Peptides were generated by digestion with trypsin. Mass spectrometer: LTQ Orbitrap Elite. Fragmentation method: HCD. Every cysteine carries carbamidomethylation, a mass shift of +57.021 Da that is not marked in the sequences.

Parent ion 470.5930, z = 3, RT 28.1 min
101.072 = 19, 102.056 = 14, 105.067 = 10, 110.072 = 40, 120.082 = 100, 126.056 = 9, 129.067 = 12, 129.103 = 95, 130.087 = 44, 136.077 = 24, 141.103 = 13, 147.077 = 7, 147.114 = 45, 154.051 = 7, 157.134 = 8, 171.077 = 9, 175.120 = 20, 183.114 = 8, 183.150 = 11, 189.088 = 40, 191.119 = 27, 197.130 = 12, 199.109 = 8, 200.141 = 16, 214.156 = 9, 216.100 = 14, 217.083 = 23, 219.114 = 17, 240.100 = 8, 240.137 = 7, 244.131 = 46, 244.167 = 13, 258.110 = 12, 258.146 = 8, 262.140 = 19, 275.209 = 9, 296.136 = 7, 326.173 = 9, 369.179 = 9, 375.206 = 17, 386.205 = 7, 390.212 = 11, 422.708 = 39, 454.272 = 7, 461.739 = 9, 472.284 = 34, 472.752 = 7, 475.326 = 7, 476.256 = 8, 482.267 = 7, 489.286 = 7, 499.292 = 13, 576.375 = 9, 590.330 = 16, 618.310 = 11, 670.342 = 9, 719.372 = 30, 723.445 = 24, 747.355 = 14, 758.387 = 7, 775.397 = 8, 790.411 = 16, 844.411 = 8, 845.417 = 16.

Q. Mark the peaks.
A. {"y1 +K": 147.114, "y3 +PM": 375.206, "y4 +T": 476.256, "y6 +GH": 670.342, "b2 +KE": 258.146, "b3 +Q": 386.205, "b4 +I": 499.292, "y1-H2O": 129.103, "y1-NH3": 130.087, "b2-H2O": 240.137, "b3-NH3": 369.179, "b4-NH3": 482.267, "immonium Q": 101.072, "immonium E": 102.056, "immonium H": 110.072}

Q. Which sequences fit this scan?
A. KEQIIQGHTPMK [very high, 99%]

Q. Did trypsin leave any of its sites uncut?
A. Count: 1. Location: after K1.

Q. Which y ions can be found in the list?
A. y1, y3, y4 and y6.

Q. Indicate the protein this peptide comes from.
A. Phosphatidyl synthase (SRG1, A0A1D8PNE5), residues 178 to 189.

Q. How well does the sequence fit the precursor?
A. The mass error is +5.3 ppm, as the calculated m/z is 470.5905.